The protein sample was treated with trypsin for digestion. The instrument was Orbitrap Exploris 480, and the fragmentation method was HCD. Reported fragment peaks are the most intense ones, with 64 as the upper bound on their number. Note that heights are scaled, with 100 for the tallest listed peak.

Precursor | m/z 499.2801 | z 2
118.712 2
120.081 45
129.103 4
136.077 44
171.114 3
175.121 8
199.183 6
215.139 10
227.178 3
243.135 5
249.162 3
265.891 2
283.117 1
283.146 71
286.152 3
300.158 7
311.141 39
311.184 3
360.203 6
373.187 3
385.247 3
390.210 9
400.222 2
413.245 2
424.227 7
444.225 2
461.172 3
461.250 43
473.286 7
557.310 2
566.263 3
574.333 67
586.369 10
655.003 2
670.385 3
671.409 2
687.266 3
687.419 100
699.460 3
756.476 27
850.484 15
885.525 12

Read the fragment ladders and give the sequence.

Precursor at m/z 499.2801 and 2+, hence neutral mass 996.546 Da.

Starting from water plus a proton (19.018), the y series reads from the C-terminus:
y1 175.121: +156.103 = R
y3 390.210: +215.089 = a gap, perhaps N + T, or Q + S
y4 461.250: +71.040 = A
y5 574.333: +113.083 = L/I
y6 687.419: +113.086 = L/I
y7 850.484: +163.065 = Y
Last y ion to whole peptide (MH+): 147.07 = F

b ladder from the N-terminus, baseline proton = 1.007:
b2 311.141: +310.134 = a gap, perhaps F + Y
b3 424.227: +113.086 = L/I

That gives FYLLA<215.089>R; these steps do not settle the rest. Mass does not tell L from I, so L stands for either.

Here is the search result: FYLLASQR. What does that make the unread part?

The gap of 215.089 is SQ, calculated 215.091.
Whole peptide: calculated 996.539 Da, measured 996.546.

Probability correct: 99%
Fragment matches: 175.121 y_1, 390.210 y_3, 461.250 y_4, 574.333 y_5, 687.419 y_6, 850.484 y_7, 311.141 b_2, 424.227 b_3, 286.152 y_2-NH3, 373.187 y_3-NH3, 444.225 y_4-NH3, 557.310 y_5-NH3, 670.385 y_6-NH3, 283.146 a_2, 199.183 int LL-CO, 227.178 int LL, 385.247 int LLAS, 400.222 int LASQ, 120.081 imm F, 136.077 imm Y
Likely also present: IEGLLLGQR (2+, m/z 499.81): 243.135 b_2, 300.158 b_3, 360.203 y_3, 413.245 b_4, 473.286 y_4, 586.369 y_5, 699.460 y_6, 756.476 y_7, 885.525 y_8